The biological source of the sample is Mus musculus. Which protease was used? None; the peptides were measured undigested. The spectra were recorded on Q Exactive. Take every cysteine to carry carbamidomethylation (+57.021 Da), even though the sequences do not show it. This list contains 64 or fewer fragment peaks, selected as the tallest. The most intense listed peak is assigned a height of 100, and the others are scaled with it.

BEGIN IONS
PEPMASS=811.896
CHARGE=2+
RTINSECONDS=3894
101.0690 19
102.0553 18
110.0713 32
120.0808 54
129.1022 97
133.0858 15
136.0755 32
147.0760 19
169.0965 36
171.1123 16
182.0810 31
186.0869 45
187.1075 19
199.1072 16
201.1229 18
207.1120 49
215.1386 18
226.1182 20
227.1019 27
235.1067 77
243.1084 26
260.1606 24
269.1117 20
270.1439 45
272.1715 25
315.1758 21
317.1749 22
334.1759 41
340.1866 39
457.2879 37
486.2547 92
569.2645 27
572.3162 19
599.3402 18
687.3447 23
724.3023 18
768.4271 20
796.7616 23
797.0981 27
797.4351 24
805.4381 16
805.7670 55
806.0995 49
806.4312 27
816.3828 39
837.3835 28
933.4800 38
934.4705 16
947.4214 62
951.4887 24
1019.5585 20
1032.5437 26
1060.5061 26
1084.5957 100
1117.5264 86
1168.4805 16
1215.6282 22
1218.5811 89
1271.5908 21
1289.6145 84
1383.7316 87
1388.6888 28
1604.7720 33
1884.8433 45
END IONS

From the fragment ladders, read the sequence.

The 2+ precursor at m/z 811.896 corresponds to a neutral mass of 1621.777 Da.

y ladder from the C-terminus, baseline water + proton = 19.018:
y2 272.1715: +253.1537 = tentatively P + R, order unknown
y4 457.2879: +185.1164 = tentatively G + K, order unknown
y5 572.3162: +115.0283 = D
y6 687.3447: +115.0285 = D
y7 816.3828: +129.0381 = E
y8 947.4214: +131.0386 = M
y9 1060.5061: +113.0847 = L/I
y10 1117.5264: +57.0203 = G
y11 1218.5811: +101.0547 = T
y12 1289.6145: +71.0334 = A
y13 1388.6888: +99.0743 = V
Remaining mass between the last y ion and MH+: 234.10 = tentatively A + Y, or F + S, or H + P, order unknown

Beginning at a proton (1.007), read the b ions from the N-terminus:
b2 235.1067: +234.0994 = tentatively A + Y, or F + S, or H + P, order unknown
b3 334.1759: +99.0692 = V

Combined: <234.0994>VATGLMEDD<185.1164><253.1537>. These steps give only the mass of each gap. Leu and Ile weigh the same, so both are written L.

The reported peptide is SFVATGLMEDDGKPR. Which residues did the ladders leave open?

234.0994 Da is SF, whose residues add up to 234.100.
185.1164 Da is GK, whose residues add up to 185.116.
253.1537 Da is PR, whose residues add up to 253.154.
Calculated mass 1621.777 Da; observed 1621.777 Da.

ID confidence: firm
Fragment matches: 102.0553 is imm E; 120.0808 is imm F; 207.1120 is a(2); 235.1067 is b(2); 272.1715 is y(2); 334.1759 is b(3); 457.2879 is y(4); 572.3162 is y(5); 687.3447 is y(6); 816.3828 is y(7); 947.4214 is y(8); 1060.5061 is y(9); 1117.5264 is y(10); 1218.5811 is y(11); 1271.5908 is y(12)-H2O; 1289.6145 is y(12); 1388.6888 is y(13)